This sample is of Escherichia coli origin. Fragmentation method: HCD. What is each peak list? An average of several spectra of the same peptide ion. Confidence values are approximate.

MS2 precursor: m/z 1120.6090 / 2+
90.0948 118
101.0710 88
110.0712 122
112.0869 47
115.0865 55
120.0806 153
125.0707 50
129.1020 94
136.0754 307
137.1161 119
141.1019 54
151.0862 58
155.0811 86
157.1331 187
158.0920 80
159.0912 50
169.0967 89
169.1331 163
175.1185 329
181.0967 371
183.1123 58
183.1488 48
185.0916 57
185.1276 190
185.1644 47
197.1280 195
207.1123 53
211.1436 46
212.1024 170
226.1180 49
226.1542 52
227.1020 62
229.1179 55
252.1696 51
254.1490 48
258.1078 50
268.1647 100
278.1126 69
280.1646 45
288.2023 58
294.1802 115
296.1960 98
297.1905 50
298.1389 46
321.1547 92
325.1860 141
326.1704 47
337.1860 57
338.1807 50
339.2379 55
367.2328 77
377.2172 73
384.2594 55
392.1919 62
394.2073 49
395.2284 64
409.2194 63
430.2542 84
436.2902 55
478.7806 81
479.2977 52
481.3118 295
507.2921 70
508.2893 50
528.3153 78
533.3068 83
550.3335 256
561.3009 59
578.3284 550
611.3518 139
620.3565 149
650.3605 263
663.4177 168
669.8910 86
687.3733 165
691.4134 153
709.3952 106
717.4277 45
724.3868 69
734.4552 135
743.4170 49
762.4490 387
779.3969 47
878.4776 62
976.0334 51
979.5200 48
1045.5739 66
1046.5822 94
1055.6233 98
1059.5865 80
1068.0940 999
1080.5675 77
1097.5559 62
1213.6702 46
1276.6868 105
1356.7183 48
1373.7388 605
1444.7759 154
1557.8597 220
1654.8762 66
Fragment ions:
mz,ion
175.1185,y1
338.1807,y2
409.2194,y3
508.2893,y4
650.3605,y6
779.3969,y7
878.4776,y8
979.5200,y9
1080.5675,y10
1276.6868,y12
1373.7388,y13
687.3733,y13(2+)
1444.7759,y14
1557.8597,y15
185.1276,b2
158.0920,y1-17
321.1547,y2-17
392.1919,y3-17
1356.7183,y13-17
1654.8762,y16-17
157.1331,a2
294.1802,int PPV
325.1860,int PNL
395.2284,int PPVT
112.0869,R-17 immonium
136.0754,Y immonium
First choice: AIVM[+57.0215]PNLAPPVTTVEAAVAYR
Match confidence: fairly high
PTMs: carbamidomethylation on M4
Share of listed intensity explained: 31%
Residues whose order the peaks leave open: A1-I2, V3-N6, P10-V11